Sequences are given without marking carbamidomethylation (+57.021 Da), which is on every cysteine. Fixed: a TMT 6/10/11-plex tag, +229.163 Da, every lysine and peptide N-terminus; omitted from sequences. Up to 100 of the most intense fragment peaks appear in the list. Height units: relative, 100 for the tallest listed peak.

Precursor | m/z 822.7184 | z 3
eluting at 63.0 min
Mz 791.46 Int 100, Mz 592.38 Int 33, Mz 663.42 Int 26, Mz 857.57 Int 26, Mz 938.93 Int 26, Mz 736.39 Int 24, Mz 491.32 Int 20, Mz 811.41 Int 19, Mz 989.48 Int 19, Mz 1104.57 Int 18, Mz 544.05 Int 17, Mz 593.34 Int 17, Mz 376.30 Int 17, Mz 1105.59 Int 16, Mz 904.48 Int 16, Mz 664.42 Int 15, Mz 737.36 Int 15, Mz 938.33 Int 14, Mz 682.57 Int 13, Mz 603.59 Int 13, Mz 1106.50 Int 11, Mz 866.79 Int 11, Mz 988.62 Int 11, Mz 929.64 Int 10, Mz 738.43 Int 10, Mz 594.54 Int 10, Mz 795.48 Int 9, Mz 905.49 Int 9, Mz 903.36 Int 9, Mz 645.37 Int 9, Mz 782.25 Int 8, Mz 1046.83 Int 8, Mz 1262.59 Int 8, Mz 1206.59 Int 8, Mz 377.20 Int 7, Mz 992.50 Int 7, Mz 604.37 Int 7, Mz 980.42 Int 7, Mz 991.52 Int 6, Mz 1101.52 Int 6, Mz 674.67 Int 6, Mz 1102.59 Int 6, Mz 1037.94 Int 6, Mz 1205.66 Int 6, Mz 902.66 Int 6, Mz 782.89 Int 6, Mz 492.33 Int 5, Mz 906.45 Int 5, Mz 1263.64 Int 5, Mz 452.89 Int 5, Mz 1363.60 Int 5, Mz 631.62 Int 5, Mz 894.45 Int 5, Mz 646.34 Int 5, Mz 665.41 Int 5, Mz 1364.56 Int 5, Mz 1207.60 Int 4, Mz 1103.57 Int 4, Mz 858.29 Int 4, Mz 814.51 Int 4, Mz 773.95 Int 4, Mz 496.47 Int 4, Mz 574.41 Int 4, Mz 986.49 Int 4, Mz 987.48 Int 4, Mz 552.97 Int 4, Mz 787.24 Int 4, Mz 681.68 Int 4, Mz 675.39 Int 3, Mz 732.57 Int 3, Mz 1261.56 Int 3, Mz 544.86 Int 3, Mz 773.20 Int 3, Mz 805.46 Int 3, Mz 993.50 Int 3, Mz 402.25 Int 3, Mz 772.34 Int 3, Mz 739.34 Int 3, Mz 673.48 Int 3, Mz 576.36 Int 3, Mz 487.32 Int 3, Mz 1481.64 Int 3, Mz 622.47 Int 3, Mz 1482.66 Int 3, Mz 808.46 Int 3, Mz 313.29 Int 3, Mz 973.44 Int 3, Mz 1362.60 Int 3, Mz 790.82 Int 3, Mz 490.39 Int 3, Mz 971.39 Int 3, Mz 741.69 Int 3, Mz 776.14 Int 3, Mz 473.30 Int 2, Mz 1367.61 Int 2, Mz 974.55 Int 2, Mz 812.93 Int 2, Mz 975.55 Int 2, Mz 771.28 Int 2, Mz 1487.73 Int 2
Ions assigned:
m/z 376.30: y1
m/z 402.25: b2
m/z 473.30: y2-H2O
m/z 491.32: y2
m/z 492.33: y2 isotope
m/z 544.05: b9-H2O++
m/z 574.41: y3-H2O
m/z 576.36: b4
m/z 592.38: y3
m/z 593.34: y3 isotope
m/z 603.59: b10++
m/z 645.37: y4-H2O
m/z 663.42: y4
m/z 736.39: b5
m/z 737.36: b5 isotope
m/z 782.25: y11++
m/z 904.48: b7
m/z 905.49: b7 isotope
m/z 938.33: b15++
m/z 973.44: b8-H2O
m/z 986.49: y6
m/z 988.62: b16++
m/z 989.48: y15++
m/z 991.52: b8
m/z 1101.52: y7
m/z 1104.57: b9
m/z 1205.66: b10
m/z 1261.56: y8
m/z 1362.60: y9
Candidates:
- TASSCPASLTCDCYATDK: 99%
Modified residues: only the fixed ones; Formula: C95[13C]8H166N24[15N]2O37S3; Calculated monoisotopic mass: 2465.1278 Da; Precursor mass error: +2.2 ppm; Source protein: Cell division cycle 7-related protein kinase (CDC7, O00311); Neutral mass: 2465.133 Da; Order not fixed by the main ion series: T1-A2, P6-A7, C13-Y14

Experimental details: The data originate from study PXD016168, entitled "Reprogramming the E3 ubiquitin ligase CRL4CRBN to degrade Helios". Source organism: Homo sapiens. Experimental condition: run type: fraction series; strain: Jurkat; material: cells; health: T-cell acute lymphoblastic leukemia cell line; time: 4 hours; tmt channels: vehicle (DMSO) x3, ALV1 1 µM, ALV2 1 µM; fraction: 7. Enzyme: trypsin. Mass spectrometer Orbitrap Fusion Lumos, fragmentation CID. Fragment tolerance: 0.5 m/z.